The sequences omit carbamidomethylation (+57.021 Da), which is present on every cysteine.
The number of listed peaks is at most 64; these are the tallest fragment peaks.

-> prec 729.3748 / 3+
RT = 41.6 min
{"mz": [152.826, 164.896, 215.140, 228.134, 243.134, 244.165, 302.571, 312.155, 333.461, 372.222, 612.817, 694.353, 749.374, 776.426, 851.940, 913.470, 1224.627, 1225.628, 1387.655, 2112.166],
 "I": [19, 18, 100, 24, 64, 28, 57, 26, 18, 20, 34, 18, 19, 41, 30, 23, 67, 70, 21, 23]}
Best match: ELIESVQYPVDHPEKFQK - tentative
Identified fragments:
776.426  y6
913.470  y7
1224.627  y10
612.817  y10++
694.353  y11++
243.134  b2
749.374  y12-H2O++
215.140  a2
228.134  internal VQ
312.155  internal PVD
1225.628  y10 iso1

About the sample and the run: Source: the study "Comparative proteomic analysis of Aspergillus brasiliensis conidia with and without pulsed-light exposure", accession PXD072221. Organism(s): Aspergillus brasiliensis CBS 101740. Sample details: strain: CBS 101740; material: conidia; treatment: pulsed light; dose: 1.24 J/cm2. The sample was digested using trypsin. MS/MS acquired on Q Exactive HF.